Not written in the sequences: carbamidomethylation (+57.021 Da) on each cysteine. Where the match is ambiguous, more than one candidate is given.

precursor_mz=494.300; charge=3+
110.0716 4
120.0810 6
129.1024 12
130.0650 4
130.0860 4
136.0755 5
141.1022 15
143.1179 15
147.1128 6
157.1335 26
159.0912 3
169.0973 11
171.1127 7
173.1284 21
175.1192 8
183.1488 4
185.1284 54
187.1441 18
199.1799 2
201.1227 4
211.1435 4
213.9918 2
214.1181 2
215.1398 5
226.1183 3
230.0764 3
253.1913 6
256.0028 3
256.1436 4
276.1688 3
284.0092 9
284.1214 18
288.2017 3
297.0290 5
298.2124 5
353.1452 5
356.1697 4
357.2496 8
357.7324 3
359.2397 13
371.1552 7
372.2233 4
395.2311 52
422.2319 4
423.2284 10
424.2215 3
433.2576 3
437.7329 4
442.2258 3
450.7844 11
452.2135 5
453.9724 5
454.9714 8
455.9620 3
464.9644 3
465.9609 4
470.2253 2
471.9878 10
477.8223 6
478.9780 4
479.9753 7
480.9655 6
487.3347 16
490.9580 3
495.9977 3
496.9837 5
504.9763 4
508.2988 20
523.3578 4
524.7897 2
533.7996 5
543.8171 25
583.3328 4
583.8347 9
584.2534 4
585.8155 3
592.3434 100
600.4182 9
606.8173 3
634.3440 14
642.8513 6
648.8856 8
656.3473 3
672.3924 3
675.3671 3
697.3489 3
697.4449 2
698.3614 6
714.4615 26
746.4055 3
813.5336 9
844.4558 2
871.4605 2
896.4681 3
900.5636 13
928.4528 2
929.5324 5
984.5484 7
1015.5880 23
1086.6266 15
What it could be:
#1 LALPADSVNIKILN (probable)
PTMs: none | Molecular formula: C67H117N17O20 | Monoisotopic mass: 1479.8661 Da | Intensity explained: 50% | Backbone bonds with an ion: 8 of 13 | Species: Homo sapiens | Precursor neutral mass: 1479.878 Da
Peaks accounted for: 600.4182 is y5, 714.4615 is y6, 357.7324 is y6++, 813.5336 is y7, 900.5636 is y8, 450.7844 is y8++, 1015.5880 is y9, 508.2988 is y9++, 1086.6266 is y10, 543.8171 is y10++, 592.3434 is y11++, 395.2311 is y11+++, 648.8856 is y12++, 185.1284 is b2, 298.2124 is b3, 583.3328 is y11-H2O++, 583.8347 is y11-NH3++, 157.1335 is a2, 141.1022 is int PA-CO, 169.0973 is int PA

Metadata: Sample organism: Homo sapiens. The technique used to fragment the peptides was HCD.